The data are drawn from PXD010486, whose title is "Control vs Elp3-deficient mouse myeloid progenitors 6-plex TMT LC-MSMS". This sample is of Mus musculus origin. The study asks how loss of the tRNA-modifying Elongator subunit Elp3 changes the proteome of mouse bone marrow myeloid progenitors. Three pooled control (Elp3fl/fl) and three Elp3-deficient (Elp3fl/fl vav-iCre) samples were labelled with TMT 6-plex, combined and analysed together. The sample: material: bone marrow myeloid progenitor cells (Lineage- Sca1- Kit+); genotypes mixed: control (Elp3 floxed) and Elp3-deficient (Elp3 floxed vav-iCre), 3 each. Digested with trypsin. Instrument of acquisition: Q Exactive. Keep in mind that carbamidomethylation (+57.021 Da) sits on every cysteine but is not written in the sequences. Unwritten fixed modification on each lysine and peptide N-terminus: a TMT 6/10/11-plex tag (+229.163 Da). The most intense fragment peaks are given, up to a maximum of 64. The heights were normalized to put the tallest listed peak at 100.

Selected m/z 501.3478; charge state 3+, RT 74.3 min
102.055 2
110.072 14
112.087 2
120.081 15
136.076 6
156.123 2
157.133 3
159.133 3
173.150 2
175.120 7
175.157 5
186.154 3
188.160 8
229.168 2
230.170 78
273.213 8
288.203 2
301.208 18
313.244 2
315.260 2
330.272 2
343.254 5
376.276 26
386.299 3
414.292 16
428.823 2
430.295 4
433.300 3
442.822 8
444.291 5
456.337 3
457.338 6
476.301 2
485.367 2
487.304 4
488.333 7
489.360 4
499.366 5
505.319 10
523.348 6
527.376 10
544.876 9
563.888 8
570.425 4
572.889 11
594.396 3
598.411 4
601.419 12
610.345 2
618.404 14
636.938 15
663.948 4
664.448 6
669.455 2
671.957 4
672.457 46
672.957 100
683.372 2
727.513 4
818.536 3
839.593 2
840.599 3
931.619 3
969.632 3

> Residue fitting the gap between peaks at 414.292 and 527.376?
Difference 113.084, in line with leucine or isoleucine (L/I) (residue mass 113.084).

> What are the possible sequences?
ALLKLEK
Estimated probability: 0.99
Other candidates: none

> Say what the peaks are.
102.055 imm(E)
230.170 tag ion
273.213 a1
301.208 b1
376.276 y1
386.299 a2
414.292 b2
442.822 b4^2
487.304 y2-H2O
488.333 y4^2
499.366 b5^2
505.319 y2
527.376 b3
544.876 y5^2
563.888 b6^2
601.419 y6^2
618.404 y3

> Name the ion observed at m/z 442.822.
Identity of m/z 442.822: b4^2 - the first 4 residues (ALLK), charge 2+.

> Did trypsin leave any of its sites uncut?
1 missed, following K4.